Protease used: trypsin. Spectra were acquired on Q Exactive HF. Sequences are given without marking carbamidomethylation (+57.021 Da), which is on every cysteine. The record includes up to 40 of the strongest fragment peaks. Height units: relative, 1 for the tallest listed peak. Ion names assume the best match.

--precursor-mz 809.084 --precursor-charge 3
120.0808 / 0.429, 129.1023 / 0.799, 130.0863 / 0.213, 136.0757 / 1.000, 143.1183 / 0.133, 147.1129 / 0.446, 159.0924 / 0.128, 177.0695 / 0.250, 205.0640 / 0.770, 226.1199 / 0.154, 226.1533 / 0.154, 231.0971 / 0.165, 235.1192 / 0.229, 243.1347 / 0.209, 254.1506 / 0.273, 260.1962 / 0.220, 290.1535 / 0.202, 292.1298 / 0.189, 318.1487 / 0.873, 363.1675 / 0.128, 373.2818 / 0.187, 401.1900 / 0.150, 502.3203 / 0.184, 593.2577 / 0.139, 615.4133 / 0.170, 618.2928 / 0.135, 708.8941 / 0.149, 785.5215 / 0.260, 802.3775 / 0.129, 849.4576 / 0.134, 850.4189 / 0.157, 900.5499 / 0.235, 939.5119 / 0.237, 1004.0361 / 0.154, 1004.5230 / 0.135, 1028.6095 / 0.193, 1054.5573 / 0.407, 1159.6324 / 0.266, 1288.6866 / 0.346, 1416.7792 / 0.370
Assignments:
147.1129,y1
260.1962,y2
373.2818,y3
502.3203,y4
615.4133,y5
785.5215,y7
900.5499,y8
1028.6095,y9
1159.6324,y10
1288.6866,y11
1416.7792,y12
708.8941,y12^2
939.5119,y16^2
1004.0361,y17^2
1054.5573,y18^2
205.0640,b2
318.1487,b3
129.1023,y1-H2O
130.0863,y1-NH3
849.4576,y15-NH3^2
254.1506,b3-CH4SO
401.1900,b4-H2O
177.0695,a2
290.1535,a3
231.0971,internal-TE
243.1347,internal-LE
292.1298,internal-YQ
363.1675,internal-YQA
136.0757,imm(Y)
Candidate peptides:
  M(ox)GLTEYQAVKEMQDGILELIK, high
PTMs: oxidation on M1; Molecular formula: C106H177N25O35S2; Intensity explained: 83%; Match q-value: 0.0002; Order taken from the database: M1-G2, Y6-V9, G15-I16